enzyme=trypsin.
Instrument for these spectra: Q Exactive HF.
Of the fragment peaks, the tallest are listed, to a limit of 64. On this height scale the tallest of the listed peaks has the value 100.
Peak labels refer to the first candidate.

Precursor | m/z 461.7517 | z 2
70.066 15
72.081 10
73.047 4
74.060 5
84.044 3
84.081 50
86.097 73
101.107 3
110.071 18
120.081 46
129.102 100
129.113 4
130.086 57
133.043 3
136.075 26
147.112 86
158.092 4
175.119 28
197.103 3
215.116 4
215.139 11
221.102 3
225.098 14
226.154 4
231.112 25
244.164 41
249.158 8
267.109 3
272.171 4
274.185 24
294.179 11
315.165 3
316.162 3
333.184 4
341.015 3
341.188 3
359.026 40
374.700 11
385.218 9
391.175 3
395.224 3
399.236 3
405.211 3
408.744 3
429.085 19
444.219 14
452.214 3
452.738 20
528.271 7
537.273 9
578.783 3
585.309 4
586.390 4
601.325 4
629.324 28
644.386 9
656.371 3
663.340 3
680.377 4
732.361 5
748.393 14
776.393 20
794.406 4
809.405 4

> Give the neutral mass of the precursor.
921.489 Da, obtained as 2 × (m/z − 1.00728).

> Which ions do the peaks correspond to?
147.112: y1 +K; 294.179: y2 +F; 395.224: y3 +T; 680.377: y5 +RE; 809.405: y6 +E; 405.211: y6^2; 399.236: b3 +IER; 528.271: b4 +E; 629.324: b5 +T; 315.165: b5^2; 776.393: b6 +F; 129.102: y1-18; 130.086: y1-17; 663.340: y5-17; 215.139: a2; 601.325: a5; 748.393: a6; 74.060: imm T; 84.044: imm E-18; 84.081: imm K-17; 86.097: imm L/I; 101.107: imm K; 120.081: imm F; 129.113: imm R

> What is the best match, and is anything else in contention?
IERETFK
Certainty: 0.99